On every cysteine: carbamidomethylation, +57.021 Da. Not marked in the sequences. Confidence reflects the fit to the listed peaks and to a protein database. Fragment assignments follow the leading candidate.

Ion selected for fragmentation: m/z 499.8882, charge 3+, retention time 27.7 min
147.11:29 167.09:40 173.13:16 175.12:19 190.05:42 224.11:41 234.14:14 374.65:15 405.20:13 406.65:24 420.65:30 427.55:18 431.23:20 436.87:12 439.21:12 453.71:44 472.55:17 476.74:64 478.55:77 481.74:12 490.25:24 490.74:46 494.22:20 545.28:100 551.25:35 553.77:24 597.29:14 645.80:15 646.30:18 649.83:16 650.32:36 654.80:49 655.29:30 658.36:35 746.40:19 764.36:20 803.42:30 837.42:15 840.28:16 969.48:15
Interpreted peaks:
- 175.12: y1
- 190.05: b1
- 420.65: b7²⁺
- 431.23: y4
- 436.87: y12³⁺
- 478.55: p-CH4SO³⁺
- 545.28: y5
- 553.77: y10²⁺
- 597.29: y11²⁺
- 645.80: y12-H2O²⁺
- 646.30: y12-H2O²⁺ 13C
- 654.80: y12²⁺
- 658.36: y6
- 840.28: b7
- 969.48: y9
Leading candidate: (+42.01)-M(+15.99)DSHSSHLNAANR (99%)
Modifications: acetylation on the N-terminus and oxidation on M1; Formula: C58H92N22O23S; Error: +0.1 ppm; Explained intensity: 43%; Cleavages seen: 8 of 12; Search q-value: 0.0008; Precursor neutral mass: 1496.643 Da

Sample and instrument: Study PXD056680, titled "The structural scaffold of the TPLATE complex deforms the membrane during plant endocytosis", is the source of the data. Sample from Arabidopsis thaliana. Peptides were generated by digestion with trypsin.